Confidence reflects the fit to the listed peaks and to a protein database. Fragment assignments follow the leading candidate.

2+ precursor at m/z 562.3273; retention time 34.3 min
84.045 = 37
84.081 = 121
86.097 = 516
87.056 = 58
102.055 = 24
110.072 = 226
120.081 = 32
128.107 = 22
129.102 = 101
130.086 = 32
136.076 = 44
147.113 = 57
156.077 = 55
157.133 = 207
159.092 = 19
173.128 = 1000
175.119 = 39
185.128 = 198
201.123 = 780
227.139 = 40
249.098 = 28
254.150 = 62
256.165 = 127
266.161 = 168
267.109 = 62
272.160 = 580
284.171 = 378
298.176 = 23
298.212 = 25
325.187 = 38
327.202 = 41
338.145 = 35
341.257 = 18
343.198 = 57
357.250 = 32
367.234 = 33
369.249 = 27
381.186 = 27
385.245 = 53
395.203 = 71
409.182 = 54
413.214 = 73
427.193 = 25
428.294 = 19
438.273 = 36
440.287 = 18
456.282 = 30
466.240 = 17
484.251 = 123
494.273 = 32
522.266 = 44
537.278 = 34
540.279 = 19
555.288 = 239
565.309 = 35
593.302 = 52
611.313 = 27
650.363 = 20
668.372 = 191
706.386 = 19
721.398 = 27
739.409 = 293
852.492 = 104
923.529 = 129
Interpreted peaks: 147.11 = y1 +K; 284.17 = y2 +H; 413.21 = y3 +E; 484.25 = y4 +A; 555.29 = y5 +A; 668.37 = y6 +I; 739.41 = y7 +A; 852.49 = y8 +L; 923.53 = y9 +A; 201.12 = b2 +SL; 272.16 = b3 +A; 385.25 = b4 +L; 456.28 = b5 +A; 129.10 = y1-18; 130.09 = y1-17; 266.16 = y2-18; 395.20 = y3-18; 466.24 = y4-18; 537.28 = y5-18; 650.36 = y6-18; 721.40 = y7-18; 254.15 = b3-18; 367.23 = b4-18; 438.27 = b5-18; 173.13 = a2; 357.25 = a4; 157.13 = LA-28 internal; 185.13 = LA internal; 249.10 = EH-18 internal; 256.17 = ALA internal; 267.11 = EH internal; 298.21 = LAL internal; 327.20 = AIAA internal; 338.15 = AEH internal; 369.25 = LALA internal; 409.18 = AAEH internal; 84.05 = E-18 immonium; 84.08 = K-17 immonium; 86.10 = L/I immonium; 102.06 = E immonium; 110.07 = H immonium
Peptide matches:
#1 SLALAIAAEHK [high, 99%]
Mods: none
Error: +0.3 ppm
Explained intensity: 89%
Bond coverage: 9 of 10
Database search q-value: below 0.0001
Observed mass: 1122.640 Da
Residues the ladder does not order: S1-L2

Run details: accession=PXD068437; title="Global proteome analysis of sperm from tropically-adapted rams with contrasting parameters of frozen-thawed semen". The analysed material came from Ovis aries. Recorded for this sample: strain: hair sheep. The enzyme used for digestion was trypsin. The instrument used was Q Exactive Plus.